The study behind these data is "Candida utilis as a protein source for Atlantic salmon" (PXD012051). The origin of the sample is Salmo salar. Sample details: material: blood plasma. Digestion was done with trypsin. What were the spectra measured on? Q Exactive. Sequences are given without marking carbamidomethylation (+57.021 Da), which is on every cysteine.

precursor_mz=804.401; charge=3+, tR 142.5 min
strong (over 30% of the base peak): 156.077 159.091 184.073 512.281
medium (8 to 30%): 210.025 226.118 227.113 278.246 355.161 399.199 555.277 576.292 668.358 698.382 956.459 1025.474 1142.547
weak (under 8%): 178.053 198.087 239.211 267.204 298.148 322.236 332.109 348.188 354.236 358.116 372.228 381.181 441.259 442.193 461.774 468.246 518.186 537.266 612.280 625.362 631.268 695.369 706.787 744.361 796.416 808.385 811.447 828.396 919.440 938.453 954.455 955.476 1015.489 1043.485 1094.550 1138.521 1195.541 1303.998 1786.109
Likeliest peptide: SPQELLCGASLISDEWILTAAH
Reliability: 0.99
Other candidates: none found
Formula: C106H167N27O35S | Calculated mass: 2410.1839 Da | Matched intensity: 53% | Bonds covered: 14 of 21 | Precursor neutral mass: 2410.181 Da | Termini: one end was not made by the enzyme
Annotation: y1 (156.077), immonium W (159.091), int(PQ) (226.118), y2 (227.113), y3 (298.148), int(SDE) (332.109), int(PQE) (355.161), y4-18 (381.181), y4 (399.199), b4 (442.193), int(PQEL) (468.246), y5 (512.281), int(SDEW) (518.186), b5-18 (537.266), b5 (555.277), y6 (625.362), b6 (668.358), y7 (811.447), b7 (828.396), b9-18 (938.453), b9 (956.459), a10 (1015.489), b10-18 (1025.474), b10 (1043.485), y10 (1142.547)